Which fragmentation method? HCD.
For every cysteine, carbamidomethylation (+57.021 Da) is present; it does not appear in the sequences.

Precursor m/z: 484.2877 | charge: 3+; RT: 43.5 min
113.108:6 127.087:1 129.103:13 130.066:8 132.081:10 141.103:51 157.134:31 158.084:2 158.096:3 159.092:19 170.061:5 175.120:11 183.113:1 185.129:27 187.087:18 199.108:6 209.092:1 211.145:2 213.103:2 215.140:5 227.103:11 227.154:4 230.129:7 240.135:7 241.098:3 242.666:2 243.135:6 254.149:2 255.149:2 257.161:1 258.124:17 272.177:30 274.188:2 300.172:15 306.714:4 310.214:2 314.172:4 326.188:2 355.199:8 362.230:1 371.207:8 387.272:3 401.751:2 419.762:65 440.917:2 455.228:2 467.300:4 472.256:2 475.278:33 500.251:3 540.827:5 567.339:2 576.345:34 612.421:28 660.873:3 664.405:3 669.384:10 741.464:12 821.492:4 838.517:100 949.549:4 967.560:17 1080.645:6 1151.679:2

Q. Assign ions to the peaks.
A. internal AL-CO (157.13), immonium W (159.09), y1 (175.12), internal AL (185.13), internal EP-CO (199.11), internal EP-H2O (209.09), internal PL (211.15), internal LE-CO (215.14), internal EP (227.10), internal WA-CO (230.13), y4++ (242.67), internal LE (243.14), y2-NH3 (257.16), internal WA (258.12), a2 (272.18), y2 (274.19), b2 (300.17), y5++ (306.71), internal PLV (310.21), internal ALE (314.17), internal PEK (355.20), y6-H2O++ (362.23), b3 (371.21), y3 (387.27), y7++ (419.76), y4-NH3 (467.30), y8-H2O++ (475.28), internal WALE (500.25), y9++ (540.83), y10-H2O++ (567.34), y10++ (576.35), y5 (612.42), y11-NH3++ (660.87), internal PEKPLV (664.41), y11++ (669.38), y6 (741.46), y7-NH3 (821.49), y7 (838.52), y8-H2O (949.55), y8 (967.56), y9 (1080.65), y10 (1151.68)

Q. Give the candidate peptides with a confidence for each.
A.
#1 LWALEPEKPLVR [almost certain, 99%]